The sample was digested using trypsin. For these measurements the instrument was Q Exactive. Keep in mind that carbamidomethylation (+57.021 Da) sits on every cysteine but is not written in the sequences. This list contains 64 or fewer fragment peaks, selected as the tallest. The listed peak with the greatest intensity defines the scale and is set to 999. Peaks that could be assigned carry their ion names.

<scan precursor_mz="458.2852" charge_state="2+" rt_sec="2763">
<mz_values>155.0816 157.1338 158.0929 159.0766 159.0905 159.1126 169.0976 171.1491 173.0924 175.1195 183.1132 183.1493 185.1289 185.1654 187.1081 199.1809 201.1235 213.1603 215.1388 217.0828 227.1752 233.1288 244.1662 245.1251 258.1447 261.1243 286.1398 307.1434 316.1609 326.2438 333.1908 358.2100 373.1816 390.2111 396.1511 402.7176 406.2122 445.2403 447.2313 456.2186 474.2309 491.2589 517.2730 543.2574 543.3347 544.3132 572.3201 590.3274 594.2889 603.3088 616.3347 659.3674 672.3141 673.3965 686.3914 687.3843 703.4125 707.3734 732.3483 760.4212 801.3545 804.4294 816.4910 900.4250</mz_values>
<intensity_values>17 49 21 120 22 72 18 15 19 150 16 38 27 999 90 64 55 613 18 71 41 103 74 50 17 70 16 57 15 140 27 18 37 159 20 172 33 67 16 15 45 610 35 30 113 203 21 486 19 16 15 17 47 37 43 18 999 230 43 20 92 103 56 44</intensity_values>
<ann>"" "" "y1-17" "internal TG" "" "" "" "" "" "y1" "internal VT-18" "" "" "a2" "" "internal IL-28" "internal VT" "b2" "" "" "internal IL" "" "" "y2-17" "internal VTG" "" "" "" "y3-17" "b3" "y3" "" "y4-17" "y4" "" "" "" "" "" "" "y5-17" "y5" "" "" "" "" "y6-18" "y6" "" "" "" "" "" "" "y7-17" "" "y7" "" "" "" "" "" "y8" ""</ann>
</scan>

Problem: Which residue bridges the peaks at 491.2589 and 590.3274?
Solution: The interval measures 99.0685 and matches valine (V), residue mass 99.0684.

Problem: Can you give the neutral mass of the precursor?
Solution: First m/z − 1.00728, then × 2: 914.556 Da.

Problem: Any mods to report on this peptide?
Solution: Nope.

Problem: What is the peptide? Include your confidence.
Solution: VILVTGASR
Confidence: firm

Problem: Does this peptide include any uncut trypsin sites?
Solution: No missed sites.

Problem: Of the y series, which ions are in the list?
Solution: y1, y3, y4, y5, y6, y7 and y8.

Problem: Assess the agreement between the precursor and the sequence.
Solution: Computed m/z 458.2847, giving +1.0 ppm error.